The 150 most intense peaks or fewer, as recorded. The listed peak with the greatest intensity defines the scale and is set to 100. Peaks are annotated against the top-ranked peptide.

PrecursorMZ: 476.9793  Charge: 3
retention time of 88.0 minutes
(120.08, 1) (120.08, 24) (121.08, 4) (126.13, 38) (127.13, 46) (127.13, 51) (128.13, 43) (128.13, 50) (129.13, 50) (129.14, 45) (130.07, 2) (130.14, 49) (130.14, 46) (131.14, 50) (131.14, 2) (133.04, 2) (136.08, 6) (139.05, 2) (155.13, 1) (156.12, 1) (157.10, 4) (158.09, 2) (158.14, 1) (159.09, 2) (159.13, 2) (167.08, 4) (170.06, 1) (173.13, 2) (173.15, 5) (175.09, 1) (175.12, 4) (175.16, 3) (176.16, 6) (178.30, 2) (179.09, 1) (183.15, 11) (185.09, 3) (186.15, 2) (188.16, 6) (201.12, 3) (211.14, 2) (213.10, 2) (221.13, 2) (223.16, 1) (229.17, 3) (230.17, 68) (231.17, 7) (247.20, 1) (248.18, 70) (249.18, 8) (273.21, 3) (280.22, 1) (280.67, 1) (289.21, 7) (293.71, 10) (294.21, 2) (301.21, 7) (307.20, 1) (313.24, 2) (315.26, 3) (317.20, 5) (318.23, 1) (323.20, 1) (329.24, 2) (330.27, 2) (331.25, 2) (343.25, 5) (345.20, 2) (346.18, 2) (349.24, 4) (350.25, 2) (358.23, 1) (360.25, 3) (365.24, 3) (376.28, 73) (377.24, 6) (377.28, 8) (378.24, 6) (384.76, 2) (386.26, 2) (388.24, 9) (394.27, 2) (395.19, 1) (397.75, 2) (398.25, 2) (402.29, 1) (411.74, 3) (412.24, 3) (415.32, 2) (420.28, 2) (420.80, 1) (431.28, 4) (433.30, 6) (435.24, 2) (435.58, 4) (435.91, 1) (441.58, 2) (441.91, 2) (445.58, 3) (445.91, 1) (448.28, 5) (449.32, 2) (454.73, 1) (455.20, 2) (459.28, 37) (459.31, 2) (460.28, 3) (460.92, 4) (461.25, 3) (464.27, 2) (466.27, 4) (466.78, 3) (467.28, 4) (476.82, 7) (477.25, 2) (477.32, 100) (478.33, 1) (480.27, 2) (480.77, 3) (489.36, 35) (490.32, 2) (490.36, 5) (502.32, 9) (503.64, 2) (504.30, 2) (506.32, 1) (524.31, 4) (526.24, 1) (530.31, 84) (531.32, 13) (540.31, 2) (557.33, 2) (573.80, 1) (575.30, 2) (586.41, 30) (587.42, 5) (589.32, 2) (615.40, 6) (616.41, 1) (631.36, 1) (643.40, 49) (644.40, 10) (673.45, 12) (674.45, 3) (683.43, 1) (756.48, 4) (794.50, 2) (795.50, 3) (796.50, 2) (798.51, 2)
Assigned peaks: y1 +K(+229.16) = 376.28, y2 +I = 489.36, y3 +P = 586.41, y3(2+) = 293.71, y4 +S = 673.45, b1 +(+229.16)-S = 317.20, b2 +A = 388.24, b3 +A = 459.28, b4 +A = 530.31, b5 +L = 643.40, b6 +L = 756.48, y5-H2O(2+) = 384.76, a1 = 289.21, a2 = 360.25, a3 = 431.28, a4 = 502.32, a5 = 615.40, int SP-CO = 157.10, int SP-H2O = 167.08, int LS-CO = 173.13, int PI-CO = 183.15, int SP = 185.09, int LS = 201.12, int PI = 211.14, intact tag = 230.17, reporter = 126.13, reporter = 127.13, reporter = 127.13, reporter = 128.13, reporter = 128.13, reporter = 129.13, reporter = 129.14, reporter = 130.14, reporter = 130.14, reporter = 131.14, reporter = 131.14, intact tag isotope = 231.17, y3(2+) isotope = 294.21, y1 isotope = 377.28, b3 isotope = 460.28, y2 isotope = 490.36, b4 isotope = 531.32, y3 isotope = 587.42, a5 isotope = 616.41, b5 isotope = 644.40, y4 isotope = 674.45
Match: (+229.16)-SAAALLSPIK(+229.16) (very high, 99%)
Calculated mass: 1427.9117 Da | Precursor error: +3.0 ppm | Share of listed intensity explained: 69% | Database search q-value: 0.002 | Protein's organism: Mus musculus | Precursor neutral mass: 1427.916 Da

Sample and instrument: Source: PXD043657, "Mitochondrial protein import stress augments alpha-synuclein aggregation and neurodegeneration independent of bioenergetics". Source species: Mus musculus. Conditions of this sample: material: spinal cord, Triton X-100 insoluble fraction; extract: 0.5% Triton X-100 insoluble fraction. Enzyme: trypsin. The mass spectrometer used for acquisition was Orbitrap Fusion Lumos.